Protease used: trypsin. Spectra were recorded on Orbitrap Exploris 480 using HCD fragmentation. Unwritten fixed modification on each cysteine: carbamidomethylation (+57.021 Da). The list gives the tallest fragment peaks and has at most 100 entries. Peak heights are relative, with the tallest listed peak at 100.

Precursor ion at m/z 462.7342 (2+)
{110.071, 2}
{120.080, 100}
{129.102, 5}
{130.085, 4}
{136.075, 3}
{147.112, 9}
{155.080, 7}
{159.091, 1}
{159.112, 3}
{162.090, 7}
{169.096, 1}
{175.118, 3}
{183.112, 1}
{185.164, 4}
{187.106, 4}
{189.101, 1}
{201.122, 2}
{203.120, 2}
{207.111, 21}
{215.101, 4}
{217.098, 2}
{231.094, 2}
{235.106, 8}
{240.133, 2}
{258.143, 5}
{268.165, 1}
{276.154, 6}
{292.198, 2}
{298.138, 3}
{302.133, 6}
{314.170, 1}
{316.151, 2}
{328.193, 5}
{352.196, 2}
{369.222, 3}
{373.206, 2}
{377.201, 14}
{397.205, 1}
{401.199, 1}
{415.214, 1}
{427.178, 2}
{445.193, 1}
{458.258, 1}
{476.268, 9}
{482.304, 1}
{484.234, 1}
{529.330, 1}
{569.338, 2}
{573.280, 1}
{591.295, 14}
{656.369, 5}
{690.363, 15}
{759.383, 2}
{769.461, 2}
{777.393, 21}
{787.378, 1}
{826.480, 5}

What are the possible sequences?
{"FSVDVTEK": "99%"}

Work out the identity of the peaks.
y1 at 147.112; y2 at 276.154; y3 at 377.201; y4 at 476.268; y5 at 591.295; y6 at 690.363; y7 at 777.393; b2 at 235.106; y1-H2O at 129.102; y1-NH3 at 130.085; y2-H2O at 258.143; y4-H2O at 458.258; y5-H2O at 573.280; y7-H2O at 759.383; b2-H2O at 217.098; a2 at 207.111; int(SV-CO) at 159.112; int(SV-H2O) at 169.096; int(VT-H2O) at 183.112; int(SV) at 187.106; int(VT) at 201.122; int(VD) at 215.101; int(DVT-H2O) at 298.138; int(SVD) at 302.133; int(VDV) at 314.170; int(DVT) at 316.151; int(SVDV) at 401.199; int(VDVT) at 415.214; int(DVTE) at 445.193; Imm-F at 120.080

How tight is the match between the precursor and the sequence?
Calculated m/z: 462.7373; error: -6.7 ppm.

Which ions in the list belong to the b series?
b2.

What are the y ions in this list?
y1, y2, y3, y4, y5, y6 and y7.